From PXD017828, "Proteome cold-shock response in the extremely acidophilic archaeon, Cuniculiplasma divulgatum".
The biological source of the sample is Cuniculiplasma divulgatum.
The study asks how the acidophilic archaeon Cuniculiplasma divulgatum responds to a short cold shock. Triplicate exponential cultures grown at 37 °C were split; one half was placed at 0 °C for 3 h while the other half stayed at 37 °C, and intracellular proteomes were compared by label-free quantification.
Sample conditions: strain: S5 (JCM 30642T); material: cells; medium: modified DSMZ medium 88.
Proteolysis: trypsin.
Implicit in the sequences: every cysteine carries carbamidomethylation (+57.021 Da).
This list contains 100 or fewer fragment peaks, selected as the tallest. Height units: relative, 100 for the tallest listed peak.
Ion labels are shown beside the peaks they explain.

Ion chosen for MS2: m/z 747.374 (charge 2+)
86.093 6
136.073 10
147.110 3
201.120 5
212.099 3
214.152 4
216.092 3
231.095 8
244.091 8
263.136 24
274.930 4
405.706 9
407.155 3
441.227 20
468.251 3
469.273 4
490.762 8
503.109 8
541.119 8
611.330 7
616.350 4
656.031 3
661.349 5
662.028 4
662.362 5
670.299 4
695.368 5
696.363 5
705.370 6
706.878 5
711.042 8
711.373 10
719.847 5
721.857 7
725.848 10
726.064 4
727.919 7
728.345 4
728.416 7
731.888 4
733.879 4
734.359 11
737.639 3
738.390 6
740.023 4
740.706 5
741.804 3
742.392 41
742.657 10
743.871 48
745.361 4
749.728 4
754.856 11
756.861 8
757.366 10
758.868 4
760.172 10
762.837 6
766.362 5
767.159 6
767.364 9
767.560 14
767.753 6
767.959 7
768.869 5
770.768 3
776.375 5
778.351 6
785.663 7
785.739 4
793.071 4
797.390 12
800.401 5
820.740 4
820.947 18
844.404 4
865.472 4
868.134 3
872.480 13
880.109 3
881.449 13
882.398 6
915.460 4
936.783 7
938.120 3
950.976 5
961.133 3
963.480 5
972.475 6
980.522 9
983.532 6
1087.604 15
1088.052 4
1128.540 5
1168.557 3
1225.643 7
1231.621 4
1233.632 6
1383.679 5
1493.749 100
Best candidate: unassigned
Precursor neutral mass: 1492.733 Da